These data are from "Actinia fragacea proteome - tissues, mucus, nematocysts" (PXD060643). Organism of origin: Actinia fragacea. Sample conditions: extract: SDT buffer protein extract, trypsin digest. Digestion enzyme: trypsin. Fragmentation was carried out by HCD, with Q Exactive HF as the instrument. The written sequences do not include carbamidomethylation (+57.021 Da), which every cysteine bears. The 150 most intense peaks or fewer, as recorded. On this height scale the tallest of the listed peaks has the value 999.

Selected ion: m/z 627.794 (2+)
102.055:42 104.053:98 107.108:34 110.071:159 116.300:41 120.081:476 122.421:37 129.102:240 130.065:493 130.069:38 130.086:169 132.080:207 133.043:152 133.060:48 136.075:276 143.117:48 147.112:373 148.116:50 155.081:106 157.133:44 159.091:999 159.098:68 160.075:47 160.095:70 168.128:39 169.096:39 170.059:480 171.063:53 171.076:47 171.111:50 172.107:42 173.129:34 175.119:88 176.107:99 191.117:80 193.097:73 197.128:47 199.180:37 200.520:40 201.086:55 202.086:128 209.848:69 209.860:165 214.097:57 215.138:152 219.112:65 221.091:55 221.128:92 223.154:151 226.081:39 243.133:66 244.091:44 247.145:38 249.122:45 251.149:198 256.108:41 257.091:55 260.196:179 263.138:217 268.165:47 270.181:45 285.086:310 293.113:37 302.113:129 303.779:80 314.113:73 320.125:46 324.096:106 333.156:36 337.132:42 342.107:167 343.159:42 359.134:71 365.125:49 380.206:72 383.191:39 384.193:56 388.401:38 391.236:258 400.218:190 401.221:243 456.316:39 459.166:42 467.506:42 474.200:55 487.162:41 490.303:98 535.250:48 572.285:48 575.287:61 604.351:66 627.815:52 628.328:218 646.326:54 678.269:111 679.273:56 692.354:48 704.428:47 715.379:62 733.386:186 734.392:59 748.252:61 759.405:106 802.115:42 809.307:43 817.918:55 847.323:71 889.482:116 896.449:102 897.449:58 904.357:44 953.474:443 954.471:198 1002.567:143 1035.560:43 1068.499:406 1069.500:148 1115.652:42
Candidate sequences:
1) WDGYENVMIK: secure, 99%
Modified residues: none; Chemical formula: C57H83N13O17S; Monoisotopic mass: 1253.5751 Da; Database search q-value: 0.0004; Observed mass: 1253.573 Da
Peak labels: imm W (159.091), y8 (953.474), y9 (1068.499), y1 (147.112), imm Y (136.075), y3 (391.236), y1-18 (129.102), y8 iso1 (954.471), y6 (733.386), y2 (260.196), y1-17 (130.086), y9 iso1 (1069.500), b2 (302.113), y7 (896.449), imm M (104.053), y4 (490.303), b7-17 (847.323), b3 (359.134), imm W iso1 (160.095), y5 (604.351), y6-18 (715.379), b6-17 (748.252), y6 iso1 (734.392), y7 iso1 (897.449), internal ENVM (474.200), y1 iso1 (148.116), internal ENV (343.159), imm E (102.055)